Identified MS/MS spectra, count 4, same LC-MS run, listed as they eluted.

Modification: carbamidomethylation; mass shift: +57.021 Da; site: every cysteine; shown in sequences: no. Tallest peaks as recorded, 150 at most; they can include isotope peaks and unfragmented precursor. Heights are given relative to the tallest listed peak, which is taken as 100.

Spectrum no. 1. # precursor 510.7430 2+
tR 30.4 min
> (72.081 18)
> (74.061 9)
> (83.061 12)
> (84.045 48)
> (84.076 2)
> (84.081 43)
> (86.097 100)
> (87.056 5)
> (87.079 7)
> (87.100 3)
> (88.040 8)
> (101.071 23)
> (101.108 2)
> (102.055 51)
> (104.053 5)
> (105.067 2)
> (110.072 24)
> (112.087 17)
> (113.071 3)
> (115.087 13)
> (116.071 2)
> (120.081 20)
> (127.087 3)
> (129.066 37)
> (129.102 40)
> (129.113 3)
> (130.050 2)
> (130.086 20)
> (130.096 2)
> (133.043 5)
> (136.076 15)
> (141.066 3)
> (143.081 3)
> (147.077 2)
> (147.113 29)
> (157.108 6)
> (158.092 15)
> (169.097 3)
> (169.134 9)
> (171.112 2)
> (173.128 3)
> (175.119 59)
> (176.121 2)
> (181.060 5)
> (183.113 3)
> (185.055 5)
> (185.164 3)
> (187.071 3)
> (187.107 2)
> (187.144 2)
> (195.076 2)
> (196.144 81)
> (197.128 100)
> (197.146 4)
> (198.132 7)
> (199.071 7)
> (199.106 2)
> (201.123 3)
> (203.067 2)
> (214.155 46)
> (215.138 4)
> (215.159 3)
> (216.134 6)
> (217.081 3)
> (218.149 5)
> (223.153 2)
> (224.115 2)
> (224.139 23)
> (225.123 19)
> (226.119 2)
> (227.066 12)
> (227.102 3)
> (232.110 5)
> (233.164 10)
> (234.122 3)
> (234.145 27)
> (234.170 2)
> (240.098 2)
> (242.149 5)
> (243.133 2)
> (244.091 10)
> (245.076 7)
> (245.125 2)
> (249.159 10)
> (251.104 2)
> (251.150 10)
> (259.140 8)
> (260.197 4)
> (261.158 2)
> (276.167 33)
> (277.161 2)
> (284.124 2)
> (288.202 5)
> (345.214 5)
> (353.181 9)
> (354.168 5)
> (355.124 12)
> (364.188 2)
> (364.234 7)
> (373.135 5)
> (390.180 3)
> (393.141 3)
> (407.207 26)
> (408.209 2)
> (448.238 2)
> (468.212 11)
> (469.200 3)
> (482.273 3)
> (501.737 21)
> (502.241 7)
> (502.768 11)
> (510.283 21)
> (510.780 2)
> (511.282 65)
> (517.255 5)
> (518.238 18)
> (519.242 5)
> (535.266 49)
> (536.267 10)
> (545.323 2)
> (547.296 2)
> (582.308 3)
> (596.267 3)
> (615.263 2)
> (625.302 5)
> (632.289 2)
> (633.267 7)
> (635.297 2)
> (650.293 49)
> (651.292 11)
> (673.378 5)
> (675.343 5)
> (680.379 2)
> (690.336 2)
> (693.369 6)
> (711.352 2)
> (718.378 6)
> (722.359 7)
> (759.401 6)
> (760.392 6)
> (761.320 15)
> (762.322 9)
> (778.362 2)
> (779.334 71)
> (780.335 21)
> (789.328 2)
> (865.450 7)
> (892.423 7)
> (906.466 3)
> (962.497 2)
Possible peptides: {"QIEDQMTR": "almost certain, 99%"}
Monoisotopic mass: 1019.4706 Da
Share of listed intensity explained: 51%
Fragment assignments:
74.06: immonium T
84.05: immonium E-H2O
86.10: immonium L/I
87.10: immonium L/I M+1
88.04: immonium D
101.07: a1
102.06: immonium E
104.05: immonium M
112.09: immonium R-NH3
129.11: immonium R
157.11: y1-H2O
158.09: y1-NH3
175.12: y1
176.12: y1 M+1
214.16: a2
215.14: int IE-CO
215.16: a2 M+1
217.08: int ED-CO
224.14: b2-H2O
225.12: b2-NH3
227.07: int ED-H2O
242.15: b2
243.13: int IE
244.09: int DQ
245.08: int ED
259.14: y2-NH3
276.17: y2
353.18: b3-H2O
354.17: b3-NH3
355.12: int EDQ-H2O
373.14: int EDQ
390.18: y3-NH3
407.21: y3
408.21: y3 M+1
468.21: b4-H2O
501.74: prec-H2O^2+
502.24: prec-H2O^2+ M+1
517.26: y4-H2O
518.24: y4-NH3
519.24: y4-NH3 M+1
535.27: y4
536.27: y4 M+1
596.27: b5-H2O
633.27: y5-NH3
650.29: y5
651.29: y5 M+1
761.32: y6-H2O
762.32: y6-H2O M+1
779.33: y6
780.34: y6 M+1
892.42: y7

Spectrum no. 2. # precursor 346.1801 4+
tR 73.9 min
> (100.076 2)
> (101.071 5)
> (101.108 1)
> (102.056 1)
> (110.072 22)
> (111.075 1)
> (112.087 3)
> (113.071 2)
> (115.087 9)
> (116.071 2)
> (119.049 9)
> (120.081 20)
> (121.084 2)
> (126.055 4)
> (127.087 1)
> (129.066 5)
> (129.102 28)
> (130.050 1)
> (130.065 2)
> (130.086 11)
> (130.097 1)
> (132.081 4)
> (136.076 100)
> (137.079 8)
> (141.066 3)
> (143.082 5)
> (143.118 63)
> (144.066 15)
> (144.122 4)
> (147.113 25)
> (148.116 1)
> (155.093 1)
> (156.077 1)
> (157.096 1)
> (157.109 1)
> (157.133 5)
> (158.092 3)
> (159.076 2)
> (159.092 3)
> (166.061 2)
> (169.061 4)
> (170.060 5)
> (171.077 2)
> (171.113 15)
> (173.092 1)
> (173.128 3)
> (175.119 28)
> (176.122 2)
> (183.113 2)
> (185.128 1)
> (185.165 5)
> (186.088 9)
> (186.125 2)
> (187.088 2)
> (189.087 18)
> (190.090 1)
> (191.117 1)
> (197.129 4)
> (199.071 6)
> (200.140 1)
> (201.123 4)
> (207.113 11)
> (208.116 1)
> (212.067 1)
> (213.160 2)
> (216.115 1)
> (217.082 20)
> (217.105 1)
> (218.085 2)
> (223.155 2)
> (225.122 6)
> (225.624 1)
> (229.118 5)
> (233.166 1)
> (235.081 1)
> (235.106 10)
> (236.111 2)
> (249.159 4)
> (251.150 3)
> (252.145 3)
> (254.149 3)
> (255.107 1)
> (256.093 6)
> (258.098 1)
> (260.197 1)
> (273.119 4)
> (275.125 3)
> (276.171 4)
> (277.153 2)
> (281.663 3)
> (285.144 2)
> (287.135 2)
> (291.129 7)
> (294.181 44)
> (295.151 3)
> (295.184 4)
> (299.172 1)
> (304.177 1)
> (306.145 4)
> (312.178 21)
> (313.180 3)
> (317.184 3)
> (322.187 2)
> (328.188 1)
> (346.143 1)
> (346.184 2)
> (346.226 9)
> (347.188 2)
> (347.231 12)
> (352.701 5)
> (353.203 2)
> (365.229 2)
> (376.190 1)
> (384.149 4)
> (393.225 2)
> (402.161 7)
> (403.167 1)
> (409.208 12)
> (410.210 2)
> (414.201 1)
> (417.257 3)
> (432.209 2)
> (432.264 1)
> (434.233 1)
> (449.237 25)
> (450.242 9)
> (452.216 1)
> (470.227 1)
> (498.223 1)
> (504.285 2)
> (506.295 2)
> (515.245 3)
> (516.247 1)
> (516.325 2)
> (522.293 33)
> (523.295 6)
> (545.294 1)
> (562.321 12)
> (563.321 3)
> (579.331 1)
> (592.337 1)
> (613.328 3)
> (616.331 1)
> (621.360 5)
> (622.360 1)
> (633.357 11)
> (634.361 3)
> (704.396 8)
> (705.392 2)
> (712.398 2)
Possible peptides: {"DTGQLYAALHHR": "almost certain, 99%"}
Monoisotopic mass: 1380.6898 Da
Share of listed intensity explained: 49%
Fragment assignments:
101.07: immonium Q
110.07: immonium H
111.08: immonium H M+1
112.09: immonium R-NH3
115.09: int AA-CO
136.08: immonium Y
137.08: immonium Y M+1
141.07: int TG-H2O
143.08: int AA
157.11: y1-H2O
157.13: int AL-CO
158.09: y1-NH3
159.08: int TG
175.12: y1
176.12: y1 M+1
185.13: int AL
186.09: int GQ
189.09: a2
190.09: a2 M+1
199.07: b2-H2O
207.11: int YA-CO
208.12: int YA-CO M+1
217.08: b2
218.09: b2 M+1
223.16: int LH-CO
225.12: y3^2+
225.62: y3^2+ M+1
235.11: int YA
236.11: int YA M+1
249.16: int LY-CO
251.15: int LH
256.09: b3-H2O
275.13: int HH
277.15: int LY
281.66: y4^2+
287.14: int TGQ
295.15: y2-NH3
299.17: int GQL
306.15: int YAA
312.18: y2
313.18: y2 M+1
317.18: y5^2+
322.19: int ALH
352.70: y6^2+
353.20: y6^2+ M+1
384.15: b4-H2O
393.23: int AALH
402.16: b4
403.17: b4 M+1
432.21: y3-NH3
434.23: y7^2+
449.24: y3
450.24: y3 M+1
498.22: b5-NH3
515.25: b5
516.25: b5 M+1
545.29: y4-NH3
562.32: y4
563.32: y4 M+1
616.33: y5-NH3
633.36: y5
634.36: y5 M+1
704.40: y6

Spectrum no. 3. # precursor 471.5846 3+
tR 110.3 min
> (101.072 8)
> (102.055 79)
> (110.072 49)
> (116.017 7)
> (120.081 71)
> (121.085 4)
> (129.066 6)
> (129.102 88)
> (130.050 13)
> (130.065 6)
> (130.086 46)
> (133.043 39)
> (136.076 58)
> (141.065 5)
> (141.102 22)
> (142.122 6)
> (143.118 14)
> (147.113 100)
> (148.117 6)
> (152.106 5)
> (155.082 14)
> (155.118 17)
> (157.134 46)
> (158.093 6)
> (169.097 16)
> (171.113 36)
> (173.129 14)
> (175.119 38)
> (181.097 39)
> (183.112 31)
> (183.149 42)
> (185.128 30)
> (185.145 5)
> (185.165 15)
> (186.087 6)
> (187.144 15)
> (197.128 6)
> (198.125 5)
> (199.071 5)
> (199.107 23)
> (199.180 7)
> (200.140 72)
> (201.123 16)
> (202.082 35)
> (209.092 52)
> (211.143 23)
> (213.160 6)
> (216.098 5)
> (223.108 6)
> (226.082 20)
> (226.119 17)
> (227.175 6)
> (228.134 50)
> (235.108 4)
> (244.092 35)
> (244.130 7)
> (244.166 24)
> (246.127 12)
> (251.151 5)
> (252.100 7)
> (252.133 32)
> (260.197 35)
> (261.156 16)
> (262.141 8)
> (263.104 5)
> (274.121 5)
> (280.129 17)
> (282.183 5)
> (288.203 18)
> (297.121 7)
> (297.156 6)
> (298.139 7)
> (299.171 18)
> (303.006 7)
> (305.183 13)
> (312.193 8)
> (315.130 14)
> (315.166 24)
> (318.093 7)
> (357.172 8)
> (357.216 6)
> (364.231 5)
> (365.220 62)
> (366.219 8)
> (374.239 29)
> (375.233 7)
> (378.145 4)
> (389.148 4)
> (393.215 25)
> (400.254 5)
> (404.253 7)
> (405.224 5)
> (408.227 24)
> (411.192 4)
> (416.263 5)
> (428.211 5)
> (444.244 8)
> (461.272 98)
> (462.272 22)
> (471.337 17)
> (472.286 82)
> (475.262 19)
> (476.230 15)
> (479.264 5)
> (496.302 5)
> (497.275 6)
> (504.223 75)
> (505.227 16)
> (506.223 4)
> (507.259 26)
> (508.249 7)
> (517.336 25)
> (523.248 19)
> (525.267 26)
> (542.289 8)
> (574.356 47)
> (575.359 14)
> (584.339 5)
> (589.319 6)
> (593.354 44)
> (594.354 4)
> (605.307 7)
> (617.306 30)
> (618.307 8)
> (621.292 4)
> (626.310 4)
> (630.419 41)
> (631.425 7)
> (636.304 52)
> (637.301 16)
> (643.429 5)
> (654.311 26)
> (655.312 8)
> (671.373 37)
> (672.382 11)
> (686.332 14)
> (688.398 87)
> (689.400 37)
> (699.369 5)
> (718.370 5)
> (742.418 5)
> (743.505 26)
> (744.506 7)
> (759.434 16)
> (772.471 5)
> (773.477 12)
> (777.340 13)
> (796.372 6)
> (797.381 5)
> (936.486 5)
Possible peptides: {"EPALNEANLSNLK": "almost certain, 99%"}
Monoisotopic mass: 1411.7307 Da
Share of listed intensity explained: 37%
Fragment assignments:
102.06: a1
129.10: y1-H2O
130.09: y1-NH3
147.11: y1
148.12: y1 M+1
199.11: a2
209.09: b2-H2O
260.20: y2
280.13: b3-H2O
282.18: int PAL
297.12: int NEA-H2O
297.16: int NLS-H2O
298.14: b3
299.17: int ALN
315.13: int NEA
315.17: int NLS
357.22: y3-NH3
374.24: y3
393.22: b4-H2O
428.21: int ALNE
444.24: y4-NH3
461.27: y4
462.27: y4 M+1
497.28: a5
507.26: b5-H2O
525.27: b5
574.36: y5
575.36: y5 M+1
626.31: a6
636.30: b6-H2O
637.30: b6-H2O M+1
654.31: b6
655.31: b6 M+1
671.37: y6-NH3
672.38: y6-NH3 M+1
688.40: y6
689.40: y6 M+1
759.43: y7

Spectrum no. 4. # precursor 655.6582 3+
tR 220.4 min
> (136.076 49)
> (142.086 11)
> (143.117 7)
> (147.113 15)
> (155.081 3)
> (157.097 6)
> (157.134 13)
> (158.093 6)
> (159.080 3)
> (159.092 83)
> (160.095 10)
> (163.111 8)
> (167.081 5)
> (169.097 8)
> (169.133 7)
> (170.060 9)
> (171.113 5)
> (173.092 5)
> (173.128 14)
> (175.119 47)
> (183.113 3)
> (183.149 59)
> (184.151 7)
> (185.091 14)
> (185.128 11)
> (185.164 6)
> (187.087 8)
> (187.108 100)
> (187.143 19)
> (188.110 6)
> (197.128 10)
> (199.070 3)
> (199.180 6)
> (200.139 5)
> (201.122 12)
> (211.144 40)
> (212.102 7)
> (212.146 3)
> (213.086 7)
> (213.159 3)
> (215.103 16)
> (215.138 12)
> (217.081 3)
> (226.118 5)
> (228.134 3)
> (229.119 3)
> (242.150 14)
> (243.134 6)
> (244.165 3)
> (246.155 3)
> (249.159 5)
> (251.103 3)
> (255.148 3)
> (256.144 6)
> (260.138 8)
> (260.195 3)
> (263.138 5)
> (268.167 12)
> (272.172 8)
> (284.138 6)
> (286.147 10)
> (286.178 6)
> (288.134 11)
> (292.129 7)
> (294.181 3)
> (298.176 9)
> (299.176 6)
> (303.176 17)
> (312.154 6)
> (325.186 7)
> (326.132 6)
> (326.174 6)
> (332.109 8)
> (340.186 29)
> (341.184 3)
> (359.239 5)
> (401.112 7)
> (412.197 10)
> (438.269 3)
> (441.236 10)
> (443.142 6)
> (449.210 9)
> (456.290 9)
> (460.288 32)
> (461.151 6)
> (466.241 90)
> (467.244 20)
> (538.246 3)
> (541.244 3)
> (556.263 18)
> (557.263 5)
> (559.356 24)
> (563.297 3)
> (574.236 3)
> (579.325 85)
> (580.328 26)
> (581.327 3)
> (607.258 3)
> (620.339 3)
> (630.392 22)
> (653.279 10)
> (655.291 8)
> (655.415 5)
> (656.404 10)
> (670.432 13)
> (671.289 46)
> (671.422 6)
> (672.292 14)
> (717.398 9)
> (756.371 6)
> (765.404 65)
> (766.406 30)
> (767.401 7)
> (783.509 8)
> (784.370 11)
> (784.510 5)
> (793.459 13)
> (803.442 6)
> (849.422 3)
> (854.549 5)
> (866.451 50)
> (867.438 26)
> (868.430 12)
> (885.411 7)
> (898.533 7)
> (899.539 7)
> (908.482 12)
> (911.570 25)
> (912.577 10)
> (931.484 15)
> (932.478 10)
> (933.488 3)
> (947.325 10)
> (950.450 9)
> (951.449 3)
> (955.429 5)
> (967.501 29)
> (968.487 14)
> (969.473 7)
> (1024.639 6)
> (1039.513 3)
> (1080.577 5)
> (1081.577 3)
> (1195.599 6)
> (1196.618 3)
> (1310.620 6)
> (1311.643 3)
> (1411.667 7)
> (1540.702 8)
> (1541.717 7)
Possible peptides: {"DVPLETDDLTTWLYQR": "almost certain, 99%"}
Monoisotopic mass: 1963.9527 Da
Share of listed intensity explained: 60%
Fragment assignments:
136.08: immonium Y
158.09: y1-NH3
159.09: immonium W
160.10: immonium W M+1
169.13: int VP-CO
175.12: y1
183.15: int PL-CO
184.15: int PL-CO M+1
187.11: a2
187.14: int LT-CO
188.11: a2 M+1
197.13: int VP
199.07: int TD-H2O
201.12: int DL-CO
211.14: int PL
212.15: int PL M+1
215.10: b2
215.14: int LT
217.08: int TD
229.12: int DL
243.13: int LE
260.14: int TW-CO
286.15: y2-NH3
288.13: int TW
292.13: int YQ
303.18: y2
312.15: b3
332.11: int TDD
340.19: int PLE
441.24: int PLET
449.21: y3-NH3
461.15: int ETDD
466.24: y3
467.24: y3 M+1
556.26: int PLETD
557.26: int PLETD M+1
579.33: y4
580.33: y4 M+1
581.33: y4 M+2
671.29: int PLETDD
672.29: int PLETDD M+1
765.40: y5
766.41: y5 M+1
849.42: y6-NH3
866.45: y6
967.50: y7
1080.58: y8
1081.58: y8 M+1
1195.60: y9
1310.62: y10
1411.67: y11
1540.70: y12
1541.72: y12 M+1

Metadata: Source species: Homo sapiens. Experimental condition: material: cell line; strain: OVKATE. Protease used: trypsin. Acquired with HCD fragmentation.